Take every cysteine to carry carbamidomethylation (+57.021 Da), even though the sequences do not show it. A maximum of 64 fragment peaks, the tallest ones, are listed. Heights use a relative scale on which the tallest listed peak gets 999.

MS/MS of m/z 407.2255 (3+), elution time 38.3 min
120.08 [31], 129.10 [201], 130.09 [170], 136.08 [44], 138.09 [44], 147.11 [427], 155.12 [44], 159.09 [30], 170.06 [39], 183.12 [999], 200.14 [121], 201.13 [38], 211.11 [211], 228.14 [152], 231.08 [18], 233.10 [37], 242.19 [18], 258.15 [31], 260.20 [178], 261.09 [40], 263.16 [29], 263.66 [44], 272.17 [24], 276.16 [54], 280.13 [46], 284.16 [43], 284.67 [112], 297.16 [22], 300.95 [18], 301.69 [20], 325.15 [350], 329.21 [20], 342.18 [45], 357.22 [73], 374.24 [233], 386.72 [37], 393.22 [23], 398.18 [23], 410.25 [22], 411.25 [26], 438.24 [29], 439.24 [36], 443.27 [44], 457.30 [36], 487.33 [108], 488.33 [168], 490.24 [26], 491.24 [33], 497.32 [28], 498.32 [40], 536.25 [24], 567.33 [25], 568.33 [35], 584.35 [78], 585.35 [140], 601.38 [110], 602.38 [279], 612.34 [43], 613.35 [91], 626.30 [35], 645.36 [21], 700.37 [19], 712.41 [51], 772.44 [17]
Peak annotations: immonium Y (136.08) | y2 (272.17) | y6^2+ (329.21) | y7^2+ (386.72) | y8^2+ (443.27) | y4 (457.30) | y7 (772.44)
Match: NGYLDSLGKPR (90%)
Chemical formula: C53H86N16O17
Theoretical neutral mass: 1218.6357 Da
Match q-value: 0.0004
Neutral mass: 1218.655 Da

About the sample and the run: The sample: material: bacterial cells; medium: meat simulation medium; time: exponential growth phase. Proteins were proteolysed with trypsin. The instrument in this experiment was Q Exactive HF-X; ions were fragmented by HCD.